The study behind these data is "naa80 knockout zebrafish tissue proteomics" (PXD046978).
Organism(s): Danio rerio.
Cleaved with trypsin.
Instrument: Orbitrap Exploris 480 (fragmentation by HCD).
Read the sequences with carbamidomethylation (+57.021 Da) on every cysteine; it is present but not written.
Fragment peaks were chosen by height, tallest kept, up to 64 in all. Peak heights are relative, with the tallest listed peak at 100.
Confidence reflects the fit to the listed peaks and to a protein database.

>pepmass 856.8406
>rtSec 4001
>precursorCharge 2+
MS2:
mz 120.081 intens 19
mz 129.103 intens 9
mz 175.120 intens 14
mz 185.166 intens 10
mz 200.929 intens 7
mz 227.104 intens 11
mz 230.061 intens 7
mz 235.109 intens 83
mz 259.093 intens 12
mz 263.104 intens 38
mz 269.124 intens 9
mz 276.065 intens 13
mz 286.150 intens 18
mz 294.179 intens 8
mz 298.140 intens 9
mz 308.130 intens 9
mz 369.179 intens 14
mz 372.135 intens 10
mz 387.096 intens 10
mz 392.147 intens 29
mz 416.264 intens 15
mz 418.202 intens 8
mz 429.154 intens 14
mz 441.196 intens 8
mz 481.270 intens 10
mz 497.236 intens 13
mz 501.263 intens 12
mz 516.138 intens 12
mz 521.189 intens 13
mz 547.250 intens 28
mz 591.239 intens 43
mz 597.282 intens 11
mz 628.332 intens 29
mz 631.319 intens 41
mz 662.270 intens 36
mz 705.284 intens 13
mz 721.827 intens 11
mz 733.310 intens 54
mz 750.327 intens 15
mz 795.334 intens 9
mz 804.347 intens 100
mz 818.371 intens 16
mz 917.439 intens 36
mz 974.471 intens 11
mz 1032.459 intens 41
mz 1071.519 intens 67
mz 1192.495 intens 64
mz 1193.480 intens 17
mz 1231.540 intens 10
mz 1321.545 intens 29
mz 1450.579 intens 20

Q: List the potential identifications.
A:
1. DFEECDIAADEENR - secure, 99%

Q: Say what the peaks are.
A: 120.081 immonium F, 175.120 y1+, 235.109 a2+, 259.093 internal-EE, 263.104 b2+, 276.065 internal-CD, 392.147 b3+, 418.202 y3+, 521.189 b4+, 547.250 y4+, 662.270 y5+, 733.310 y6+, 804.347 y7+, 917.439 y8+, 1032.459 y9+, 1192.495 y10+, 1321.545 y11+, 1450.579 y12+

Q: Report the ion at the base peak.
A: m/z 804.347 corresponds to y7+, i.e. the last 7 residues (AADEENR), charge 1+.

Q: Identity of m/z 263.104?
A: Assignment for m/z 263.104: b2+, i.e. the first 2 residues (DF), charge 1+.